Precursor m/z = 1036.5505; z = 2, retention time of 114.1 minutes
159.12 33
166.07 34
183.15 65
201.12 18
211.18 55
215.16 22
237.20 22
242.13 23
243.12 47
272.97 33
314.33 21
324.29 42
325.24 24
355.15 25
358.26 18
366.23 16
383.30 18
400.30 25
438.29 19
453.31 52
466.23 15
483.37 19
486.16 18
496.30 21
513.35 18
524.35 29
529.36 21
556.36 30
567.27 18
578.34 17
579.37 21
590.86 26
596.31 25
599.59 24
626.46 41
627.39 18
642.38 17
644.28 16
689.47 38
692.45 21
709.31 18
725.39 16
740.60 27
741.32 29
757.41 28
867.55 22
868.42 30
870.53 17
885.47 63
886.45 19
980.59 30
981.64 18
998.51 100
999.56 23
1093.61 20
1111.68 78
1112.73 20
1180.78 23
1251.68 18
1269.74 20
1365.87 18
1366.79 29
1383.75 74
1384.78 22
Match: IQGTLEDQIISANPLLEAF
Confidence in the match: 0.98
Modifications: none
Elemental formula: C93H150N22O31
Precursor error: +1.3 ppm
Bonds covered: 13 of 18
Taxon: Homo sapiens
Specificity: one end was not made by the enzyme
Fragment matches:
ion	m/z
b_9	998.51
b_10	1111.68
b_13	1383.75
b_8	885.47
y_6	689.47
y_1	166.07
b_9-H2O	980.59
b_8-NH3	868.42
b_13-NH3	1366.79
b_7	757.41
b_4	400.30
b_9+i	999.56
b_2	242.13
b_8-H2O	867.55
b_13+i	1384.78
y_2	237.20
b_5-NH3	496.30
b_12	1269.74
b_10-H2O	1093.61
b_10+i	1112.73
b_8+i	886.45
b_5	513.35
b_9-H2O+i	981.64
b_4-NH3	383.30
b_12-H2O	1251.68
b_6	642.38
y_3	366.23

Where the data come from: Sample organism: Homo sapiens. Recorded for this sample: material: skeletal muscle biopsy; clinical group: healthy (no neuromuscular disorder); extract: whole tissue protein lysate, tryptic digest. The proteins had been digested by trypsin. The fragmentation method was HCD, and the measurements were made on Orbitrap Fusion Lumos. Low-resolution MS/MS; allow 0.5 m/z on fragment masses.